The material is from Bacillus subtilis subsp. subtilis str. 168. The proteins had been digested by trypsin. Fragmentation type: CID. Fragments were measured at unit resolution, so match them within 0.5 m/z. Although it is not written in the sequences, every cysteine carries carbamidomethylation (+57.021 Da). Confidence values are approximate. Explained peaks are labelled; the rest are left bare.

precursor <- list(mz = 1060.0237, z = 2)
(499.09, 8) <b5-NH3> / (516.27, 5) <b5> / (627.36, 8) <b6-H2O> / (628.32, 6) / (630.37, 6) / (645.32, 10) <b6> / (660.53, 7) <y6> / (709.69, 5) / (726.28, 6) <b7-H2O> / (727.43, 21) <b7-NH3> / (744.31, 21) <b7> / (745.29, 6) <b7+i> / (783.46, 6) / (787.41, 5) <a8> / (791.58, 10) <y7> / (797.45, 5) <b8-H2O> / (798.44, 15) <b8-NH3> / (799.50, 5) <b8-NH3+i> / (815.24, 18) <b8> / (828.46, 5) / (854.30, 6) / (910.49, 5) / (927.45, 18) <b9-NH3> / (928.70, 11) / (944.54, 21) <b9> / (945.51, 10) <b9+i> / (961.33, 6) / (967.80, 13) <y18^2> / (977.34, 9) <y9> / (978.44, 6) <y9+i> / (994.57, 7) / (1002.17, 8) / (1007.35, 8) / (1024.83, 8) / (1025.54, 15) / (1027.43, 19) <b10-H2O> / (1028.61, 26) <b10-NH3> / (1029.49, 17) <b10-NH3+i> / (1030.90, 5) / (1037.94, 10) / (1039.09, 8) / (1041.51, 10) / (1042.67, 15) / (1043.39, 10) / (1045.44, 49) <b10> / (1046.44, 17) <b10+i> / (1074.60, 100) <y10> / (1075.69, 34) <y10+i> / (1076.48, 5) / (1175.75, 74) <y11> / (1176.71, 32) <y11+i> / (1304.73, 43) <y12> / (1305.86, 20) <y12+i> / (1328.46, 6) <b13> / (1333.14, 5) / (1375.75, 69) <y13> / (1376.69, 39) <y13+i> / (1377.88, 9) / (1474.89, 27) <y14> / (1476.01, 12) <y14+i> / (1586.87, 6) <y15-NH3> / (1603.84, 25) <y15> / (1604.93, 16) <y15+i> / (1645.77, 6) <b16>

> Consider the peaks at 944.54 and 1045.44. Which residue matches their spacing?
The interval measures 100.90 and matches threonine (T), residue mass 101.05.

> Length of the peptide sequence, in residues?
It has 20 residues.

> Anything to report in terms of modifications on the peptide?
No, none to report.

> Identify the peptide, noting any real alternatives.
NACGIEVAETPSVMGETLIK (99%)

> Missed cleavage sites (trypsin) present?
No missed cleavages.

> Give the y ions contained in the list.
y6, y7, y9, y10, y11, y12, y13, y14, y15 and y18.